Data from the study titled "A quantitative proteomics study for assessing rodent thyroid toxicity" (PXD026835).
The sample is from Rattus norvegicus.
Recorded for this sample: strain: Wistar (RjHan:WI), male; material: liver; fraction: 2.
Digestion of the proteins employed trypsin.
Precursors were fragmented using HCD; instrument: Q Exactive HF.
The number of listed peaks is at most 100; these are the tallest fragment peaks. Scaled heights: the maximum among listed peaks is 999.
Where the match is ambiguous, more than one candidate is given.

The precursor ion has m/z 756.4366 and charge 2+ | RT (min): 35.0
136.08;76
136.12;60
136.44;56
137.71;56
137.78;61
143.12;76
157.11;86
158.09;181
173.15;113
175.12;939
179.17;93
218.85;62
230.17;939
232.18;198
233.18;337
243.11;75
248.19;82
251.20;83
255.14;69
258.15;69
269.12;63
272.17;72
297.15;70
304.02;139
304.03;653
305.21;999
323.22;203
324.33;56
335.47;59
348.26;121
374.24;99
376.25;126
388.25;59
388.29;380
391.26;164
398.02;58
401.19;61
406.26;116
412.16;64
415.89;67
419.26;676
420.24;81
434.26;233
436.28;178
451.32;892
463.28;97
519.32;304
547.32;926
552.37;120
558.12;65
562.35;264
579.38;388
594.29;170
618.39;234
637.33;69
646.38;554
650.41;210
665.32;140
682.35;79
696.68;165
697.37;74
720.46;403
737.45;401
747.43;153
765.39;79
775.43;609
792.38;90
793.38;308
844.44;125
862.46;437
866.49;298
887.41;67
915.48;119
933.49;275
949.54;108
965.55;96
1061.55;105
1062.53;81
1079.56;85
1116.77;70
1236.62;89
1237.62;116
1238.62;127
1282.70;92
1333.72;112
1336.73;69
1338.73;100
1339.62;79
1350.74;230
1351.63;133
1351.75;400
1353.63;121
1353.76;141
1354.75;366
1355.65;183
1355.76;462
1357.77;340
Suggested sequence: [TMTpro]-NQVESAQK[TMTpro] (confidence 99%)
PTMs: a TMTpro tag on the N-terminus and a TMTpro tag on K8
Molecular formula: C52[13C]14H112N14[15N]4O21
Calculated mass: 1510.8601 Da
Matched intensity: 40%
Cleavages seen: 7 of 7
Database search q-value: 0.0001
Source protein: Lymphatic vessel endothelial hyaluronan receptor 1 (Lyve1, A0ABK0LFD9)
Residues: 100-107
Measured neutral mass: 1510.859 Da
Assigned peaks:
- 451.32: y1
- 579.38: y2
- 650.41: y3
- 737.45: y4
- 866.49: y5
- 965.55: y6
- 419.26: b1
- 547.32: b2
- 646.38: b3
- 775.43: b4
- 862.46: b5
- 933.49: b6
- 1061.55: b7
- 562.35: y2-NH3
- 844.44: b5-H2O
- 915.48: b6-H2O
- 391.26: a1
- 519.32: a2
- 618.39: a3
- 747.43: p-H2O++
- 305.21: cleaved tag